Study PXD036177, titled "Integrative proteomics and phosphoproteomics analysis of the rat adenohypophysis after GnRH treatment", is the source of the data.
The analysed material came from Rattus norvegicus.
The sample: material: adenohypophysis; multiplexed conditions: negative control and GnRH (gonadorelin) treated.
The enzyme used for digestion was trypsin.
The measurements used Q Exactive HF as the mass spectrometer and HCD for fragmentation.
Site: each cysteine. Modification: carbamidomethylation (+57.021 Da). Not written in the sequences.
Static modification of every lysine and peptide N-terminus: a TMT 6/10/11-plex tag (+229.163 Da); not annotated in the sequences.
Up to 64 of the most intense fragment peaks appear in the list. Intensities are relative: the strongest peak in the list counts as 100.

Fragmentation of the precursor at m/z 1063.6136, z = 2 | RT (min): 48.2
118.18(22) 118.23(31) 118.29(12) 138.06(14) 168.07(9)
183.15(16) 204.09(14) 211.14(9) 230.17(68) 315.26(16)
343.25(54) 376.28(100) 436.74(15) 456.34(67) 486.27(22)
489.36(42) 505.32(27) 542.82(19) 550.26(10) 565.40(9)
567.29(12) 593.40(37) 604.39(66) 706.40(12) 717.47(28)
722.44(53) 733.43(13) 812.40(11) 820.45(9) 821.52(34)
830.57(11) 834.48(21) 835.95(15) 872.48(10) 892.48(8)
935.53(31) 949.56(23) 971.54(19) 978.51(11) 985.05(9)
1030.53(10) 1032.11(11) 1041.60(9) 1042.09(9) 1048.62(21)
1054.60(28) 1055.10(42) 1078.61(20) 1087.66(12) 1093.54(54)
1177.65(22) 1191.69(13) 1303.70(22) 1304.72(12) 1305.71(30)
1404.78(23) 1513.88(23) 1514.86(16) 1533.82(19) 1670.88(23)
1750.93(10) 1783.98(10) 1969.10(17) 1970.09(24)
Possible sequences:
- LLHEVQELTTEVEK, probability 0.99
Calculated mass: 2125.2036 Da
From protein: Dynactin subunit 2 (Dctn2, Q6AYH5)
Precursor neutral mass: 2125.213 Da
Matched peaks: [(376.28, "y1+"), (505.32, "y2+"), (604.39, "y3+"), (733.43, "y4+"), (834.48, "y5+"), (935.53, "y6+"), (1048.62, "y7+"), (1177.65, "y8+"), (1305.71, "y9+"), (1404.78, "y10+"), (1533.82, "y11+"), (1670.88, "y12+"), (835.95, "y12++"), (1783.98, "y13+"), (892.48, "y13++"), (343.25, "b1+"), (456.34, "b2+"), (593.40, "b3+"), (722.44, "b4+"), (821.52, "b5+"), (949.56, "b6+"), (1078.61, "b7+"), (1191.69, "b8+"), (1750.93, "b13+"), (315.26, "a1+"), (565.40, "a3+"), (1054.60, "precursor-H2O++"), (1055.10, "precursor-NH3++"), (230.17, "intact tag")]